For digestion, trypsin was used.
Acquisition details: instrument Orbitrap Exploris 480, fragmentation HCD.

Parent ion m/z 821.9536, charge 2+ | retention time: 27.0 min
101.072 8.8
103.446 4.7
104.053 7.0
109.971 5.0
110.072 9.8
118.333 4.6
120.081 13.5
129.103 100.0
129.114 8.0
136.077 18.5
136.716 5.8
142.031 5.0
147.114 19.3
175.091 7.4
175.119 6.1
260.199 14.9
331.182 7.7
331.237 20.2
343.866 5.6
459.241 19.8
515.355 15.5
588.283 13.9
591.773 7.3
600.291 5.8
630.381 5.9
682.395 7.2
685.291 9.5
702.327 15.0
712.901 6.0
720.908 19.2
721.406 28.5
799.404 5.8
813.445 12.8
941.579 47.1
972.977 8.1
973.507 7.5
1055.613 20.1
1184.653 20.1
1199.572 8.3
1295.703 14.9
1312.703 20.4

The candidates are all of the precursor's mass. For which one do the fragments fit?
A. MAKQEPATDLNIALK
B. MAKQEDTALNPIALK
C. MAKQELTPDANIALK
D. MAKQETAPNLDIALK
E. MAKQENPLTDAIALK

Best fit: E

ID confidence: very strong
Annotation:
* 129.103 = y1-H2O+
* 941.579 = y9+
* 721.406 = y13++ isotope
* 1312.703 = y12+
* 331.237 = y3+
* 1184.653 = y11+
* 1055.613 = y10+
* 459.241 = b4+
* 147.114 = y1+
* 720.908 = y13++
* 515.355 = y5+
* 702.327 = b6+
* 1295.703 = y12-NH3+
* 260.199 = y2+
* 588.283 = b5+
* 813.445 = parent-NH3++
* 685.291 = b6-NH3+
* 101.072 = imm(Q)
* 1199.572 = b11+
* 331.182 = b3+
* 175.091 = a2+
* 591.773 = b11-NH3++
* 104.053 = imm(M)
* 630.381 = y6+
* 600.291 = b11++